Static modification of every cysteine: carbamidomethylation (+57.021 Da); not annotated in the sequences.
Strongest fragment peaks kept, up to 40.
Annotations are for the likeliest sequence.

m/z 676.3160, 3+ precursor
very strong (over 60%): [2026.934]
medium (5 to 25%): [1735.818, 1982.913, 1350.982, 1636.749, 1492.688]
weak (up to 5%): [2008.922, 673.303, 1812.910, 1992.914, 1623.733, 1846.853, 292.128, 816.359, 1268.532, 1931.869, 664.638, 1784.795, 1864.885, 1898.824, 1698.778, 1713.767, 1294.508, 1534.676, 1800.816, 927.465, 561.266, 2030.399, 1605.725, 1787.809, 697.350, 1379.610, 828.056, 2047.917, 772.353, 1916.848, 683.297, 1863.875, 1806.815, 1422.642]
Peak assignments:
1636.749 → y14
1735.818 → y15 +V
1863.875 → y16 +Q
292.128 → b2 +YQ
1846.853 → y16-NH3
2026.934 → prec
1864.885 → y16 iso1
Likeliest peptide: YQVFFFGTHETAFLGPK with a calcium ion in place of two protons (+37.947 Da) (unlocalised) (0.40)
Observed mass: 2025.926 Da

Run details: The sample comes from Homo sapiens. Experimental condition: strain: Caco-2; material: cells. Enzyme: trypsin. Instrument used: Q Exactive. Note that fragments of known charge are reported as if singly charged.